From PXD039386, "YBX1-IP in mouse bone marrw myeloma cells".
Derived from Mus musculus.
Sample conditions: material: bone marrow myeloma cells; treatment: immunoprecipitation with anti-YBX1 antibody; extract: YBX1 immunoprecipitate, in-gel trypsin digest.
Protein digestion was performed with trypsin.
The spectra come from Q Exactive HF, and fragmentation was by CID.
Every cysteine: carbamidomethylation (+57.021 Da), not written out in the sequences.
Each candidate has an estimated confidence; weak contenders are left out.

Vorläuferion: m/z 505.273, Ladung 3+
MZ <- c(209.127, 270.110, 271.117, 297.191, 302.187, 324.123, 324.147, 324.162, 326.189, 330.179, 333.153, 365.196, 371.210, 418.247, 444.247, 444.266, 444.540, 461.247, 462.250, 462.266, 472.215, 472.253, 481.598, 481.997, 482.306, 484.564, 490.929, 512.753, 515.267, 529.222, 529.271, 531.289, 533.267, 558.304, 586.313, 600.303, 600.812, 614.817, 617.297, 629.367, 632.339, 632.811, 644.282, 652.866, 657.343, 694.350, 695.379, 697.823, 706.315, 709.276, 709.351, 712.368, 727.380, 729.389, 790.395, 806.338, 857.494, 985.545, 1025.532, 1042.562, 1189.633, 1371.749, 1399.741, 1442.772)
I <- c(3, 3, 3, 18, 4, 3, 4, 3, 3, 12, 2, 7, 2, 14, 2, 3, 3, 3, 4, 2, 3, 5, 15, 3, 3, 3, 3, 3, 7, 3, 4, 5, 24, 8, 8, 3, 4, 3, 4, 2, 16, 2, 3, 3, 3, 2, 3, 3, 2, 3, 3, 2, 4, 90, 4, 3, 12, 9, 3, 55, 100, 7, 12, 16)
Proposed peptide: AAS[Dehydrated]IFGGAKPVDTAAR
How sure: likely
Explained peaks:
1189.633,y12
729.389,y7
1042.562,y11
533.267,y5
297.191,int AKP
632.339,y6
1442.772,y15
481.598,y15+++
418.247,y4
857.494,y8
330.179,int S[Dehydrated]IF
985.545,y10
586.313,y12-H2O++
515.267,y5-H2O
1371.749,y14
365.196,y7++
472.253,b5
529.271,b6
1025.532,y11-NH3
657.343,b8
333.153,int FGGA
712.368,y7-NH3